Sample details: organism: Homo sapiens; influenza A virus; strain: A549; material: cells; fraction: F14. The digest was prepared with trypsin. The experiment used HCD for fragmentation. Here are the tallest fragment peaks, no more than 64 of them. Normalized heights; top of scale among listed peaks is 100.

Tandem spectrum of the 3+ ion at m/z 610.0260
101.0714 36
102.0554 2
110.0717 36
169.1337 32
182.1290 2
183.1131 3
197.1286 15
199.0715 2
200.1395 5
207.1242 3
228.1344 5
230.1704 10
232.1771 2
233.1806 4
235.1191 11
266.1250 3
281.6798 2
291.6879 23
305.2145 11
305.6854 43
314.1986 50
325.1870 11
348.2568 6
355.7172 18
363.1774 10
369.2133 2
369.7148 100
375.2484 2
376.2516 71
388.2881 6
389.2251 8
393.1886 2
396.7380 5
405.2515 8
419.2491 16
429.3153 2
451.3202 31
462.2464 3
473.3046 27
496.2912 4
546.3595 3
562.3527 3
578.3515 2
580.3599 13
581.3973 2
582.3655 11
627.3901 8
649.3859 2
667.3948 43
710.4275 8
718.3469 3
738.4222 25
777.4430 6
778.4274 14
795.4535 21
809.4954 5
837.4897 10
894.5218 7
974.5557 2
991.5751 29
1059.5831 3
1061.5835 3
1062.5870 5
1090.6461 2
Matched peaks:
369.7148: b4^2+
376.2516: b1
305.6854: b3^2+
667.3948: y3
101.0714: Q immonium
110.0717: H immonium
169.1337: internal VP-CO
451.3202: y1
991.5751: y6
473.3046: b2
738.4222: b4
795.4535: y4
419.2491: b5^2+
197.1286: internal VP
778.4274: y4-NH3
580.3599: y2
305.2145: intact tag
582.3655: a3
235.1191: internal PH
325.1870: internal QVP
837.4897: b5
363.1774: internal PHQ
710.4275: a4
389.2251: y4-H2O^2+
894.5218: y5
348.2568: a1
777.4430: y4-H2O
809.4954: a5
200.1395: internal QV-CO
228.1344: internal QV
496.2912: y6^2+
562.3527: y2-H2O
462.2464: internal PHQV
207.1242: internal PH-CO
266.1250: internal HQ
974.5557: y6-NH3
102.0554: E immonium
281.6798: y2-H2O^2+
649.3859: y3-H2O
1090.6461: y7
Peptide: (+304.21)-APHQVPVQSEK(+304.21), probability 0.99
PTMs: a TMTpro tag on the N-terminus and a TMTpro tag on K11 | Formula: C69[13C]14H136N18[15N]4O23 | Theoretical neutral mass: 1827.0500 Da | Intensity explained: 80% | Backbone bonds with an ion: 10 of 10 | Protein match: Pre-mRNA cleavage complex 2 protein Pcf11 (PCF11, O94913) | Residues: 268-278 | Organism: Homo sapiens | Stretches of unproven order: none